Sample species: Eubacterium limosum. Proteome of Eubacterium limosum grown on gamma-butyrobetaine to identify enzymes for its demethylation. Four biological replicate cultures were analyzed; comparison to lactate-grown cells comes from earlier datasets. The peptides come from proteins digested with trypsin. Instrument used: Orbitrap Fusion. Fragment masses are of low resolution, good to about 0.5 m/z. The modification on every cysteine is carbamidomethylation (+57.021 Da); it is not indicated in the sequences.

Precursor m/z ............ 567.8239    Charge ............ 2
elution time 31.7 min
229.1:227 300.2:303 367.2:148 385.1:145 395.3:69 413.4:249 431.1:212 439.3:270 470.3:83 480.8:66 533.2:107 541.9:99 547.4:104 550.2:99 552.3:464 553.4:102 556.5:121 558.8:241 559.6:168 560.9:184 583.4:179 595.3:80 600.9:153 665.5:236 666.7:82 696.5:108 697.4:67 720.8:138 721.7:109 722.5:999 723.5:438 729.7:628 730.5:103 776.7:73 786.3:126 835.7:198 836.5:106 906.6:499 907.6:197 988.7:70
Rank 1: LDALGIIYEK (99%)
Modifications: none; Chemical formula: C53H87N11O16; Mass error: +0.0 ppm; Intensity explained: 64%; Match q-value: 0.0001; Source protein: Prolyl-tRNA editing protein proX (B2M23_17585, A0AAC9QWT7); Precursor neutral mass: 1133.633 Da; Order taken from the database: L1-D2, Y8-E9
Assigned peaks:
b2 229.1
b3 300.2
b4-H2O 395.3
b4 413.4
y3 439.3
b5 470.3
y4 552.3
y4 isotope 553.4
parent-H2O(2+) 558.8
b6 583.4
y5 665.5
y5 isotope 666.7
b7 696.5
y6 722.5
y6 isotope 723.5
y7 835.7
y7 isotope 836.5
y8 906.6
y8 isotope 907.6
b9 988.7